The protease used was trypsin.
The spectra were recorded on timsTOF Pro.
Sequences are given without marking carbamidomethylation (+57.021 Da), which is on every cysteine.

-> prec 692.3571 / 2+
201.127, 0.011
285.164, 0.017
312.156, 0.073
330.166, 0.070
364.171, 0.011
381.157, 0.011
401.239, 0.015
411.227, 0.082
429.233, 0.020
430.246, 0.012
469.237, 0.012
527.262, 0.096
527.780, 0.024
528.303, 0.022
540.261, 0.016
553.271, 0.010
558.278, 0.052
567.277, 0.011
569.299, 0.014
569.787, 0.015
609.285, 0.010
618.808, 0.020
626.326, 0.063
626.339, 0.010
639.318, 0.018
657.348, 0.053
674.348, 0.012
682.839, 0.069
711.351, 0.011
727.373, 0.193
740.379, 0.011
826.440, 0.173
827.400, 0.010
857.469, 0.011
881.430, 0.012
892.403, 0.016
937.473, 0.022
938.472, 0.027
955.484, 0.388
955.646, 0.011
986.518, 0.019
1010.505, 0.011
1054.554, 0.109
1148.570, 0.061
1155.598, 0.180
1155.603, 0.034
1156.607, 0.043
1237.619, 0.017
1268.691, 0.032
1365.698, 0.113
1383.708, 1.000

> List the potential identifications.
DITVEVTVDHQK
Confidence in the match: almost certain

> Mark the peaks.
{"y4": 527.262, "y5": 626.326, "y6": 727.373, "y7": 826.440, "y8": 955.484, "y9": 1054.554, "y9++": 527.780, "y10": 1155.598, "y11": 1268.691, "b3": 330.166, "b4": 429.233, "b5": 558.278, "b6": 657.348, "b8": 857.469, "b11": 1237.619, "y8-H2O": 937.473, "y8-NH3": 938.472, "y8-H2O++": 469.237, "y10-H2O++": 569.299, "y10-NH3++": 569.787, "y11-NH3++": 626.339, "b3-H2O": 312.156, "b4-H2O": 411.227, "b5-H2O": 540.261, "b7-H2O": 740.379, "a4": 401.239, "prec": 1383.708, "y10 isotope": 1156.607}

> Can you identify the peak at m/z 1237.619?
Ion b11 is the peak at m/z 1237.619: the first 11 residues (DITVEVTVDHQ), charge 1+.